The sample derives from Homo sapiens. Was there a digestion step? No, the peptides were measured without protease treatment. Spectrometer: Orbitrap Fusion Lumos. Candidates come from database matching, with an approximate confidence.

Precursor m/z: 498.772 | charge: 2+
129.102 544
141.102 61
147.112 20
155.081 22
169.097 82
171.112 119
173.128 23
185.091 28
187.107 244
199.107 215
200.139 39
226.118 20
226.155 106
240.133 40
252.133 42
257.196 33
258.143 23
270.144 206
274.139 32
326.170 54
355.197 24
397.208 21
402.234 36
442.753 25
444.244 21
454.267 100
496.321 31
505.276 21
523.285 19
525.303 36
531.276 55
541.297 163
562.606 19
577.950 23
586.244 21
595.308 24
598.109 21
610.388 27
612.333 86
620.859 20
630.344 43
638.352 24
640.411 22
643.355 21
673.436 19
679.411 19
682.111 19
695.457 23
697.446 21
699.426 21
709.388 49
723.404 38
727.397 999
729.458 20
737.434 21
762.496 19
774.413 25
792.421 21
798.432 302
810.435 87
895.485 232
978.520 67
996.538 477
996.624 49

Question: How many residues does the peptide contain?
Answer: It has 10 residues.

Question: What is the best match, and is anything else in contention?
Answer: TPAPVEKSPA
Probability correct: 99%
Not ruled out: none

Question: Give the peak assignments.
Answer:
169.097 → y2-H2O
171.112 → a2
185.091 → int(SP)
187.107 → y2
199.107 → b2
240.133 → int(EK-H2O)
252.133 → b3-H2O
258.143 → int(EK)
270.144 → b3
274.139 → y3
326.170 → int(PVE)
355.197 → y7-H2O++
397.208 → b8-NH3++
402.234 → y4
444.244 → int(VEKS)
454.267 → int(PVEK)
531.276 → y5
541.297 → int(PVEKS)
595.308 → b6
612.333 → y6-H2O
630.344 → y6
638.352 → int(PVEKSP)
709.388 → y7-H2O
723.404 → b7
727.397 → y7
792.421 → b8-H2O
798.432 → y8
810.435 → b8
895.485 → y9
996.538 → precursor

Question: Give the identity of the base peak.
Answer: The peak at m/z 727.397 belongs to y7, i.e. the last 7 residues (PVEKSPA), charge 1+.